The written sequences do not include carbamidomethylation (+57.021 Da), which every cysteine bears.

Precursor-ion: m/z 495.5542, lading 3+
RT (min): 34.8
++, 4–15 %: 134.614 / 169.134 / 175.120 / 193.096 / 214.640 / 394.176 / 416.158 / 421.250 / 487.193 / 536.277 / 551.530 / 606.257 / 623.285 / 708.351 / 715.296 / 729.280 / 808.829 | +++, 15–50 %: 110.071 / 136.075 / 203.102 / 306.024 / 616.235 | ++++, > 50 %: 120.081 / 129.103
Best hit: DYHAEVFQTCSK (confident, 99%)
Chemical formula: C64H93N17O22S
Calculated mass: 1483.6402 Da
Precursor mass error: +0.4 ppm
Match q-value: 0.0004
Protein match: Enoyl-CoA hydratase domain-containing protein 3, mitochondrial (ECHDC3, Q96DC8)
Residues: 119-130
Organism: Homo sapiens
Residues whose order the peaks leave open: D1-H3, Q8-T9, C10-K12
Peak labels: immonium H at 110.071; immonium F at 120.081; y1-H2O at 129.103; immonium Y at 136.075; y3 at 394.176; b3 at 416.158; b4 at 487.193; y5-NH3 at 606.257; b5 at 616.235; y5 at 623.285; b6 at 715.296

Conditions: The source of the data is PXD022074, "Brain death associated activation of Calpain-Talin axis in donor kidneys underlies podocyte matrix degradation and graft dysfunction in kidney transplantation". organism=Homo sapiens. The study asks whether proteolytic degradation of podocyte cytoskeletal proteins in kidneys donated after brain death relates to post-transplant graft dysfunction. Pooled donor kidney biopsies from suboptimal and good outcome groups were separated by SDS-PAGE, and gel lanes were cut into slices for protein topography and migration analysis (PROTOMAP). Each pool was run in two aliquot lanes. Sample details: run type: fraction series; material: kidney cortex biopsy, pooled; fraction: gel slice 18. Digested with trypsin. MS used: Q Exactive HF.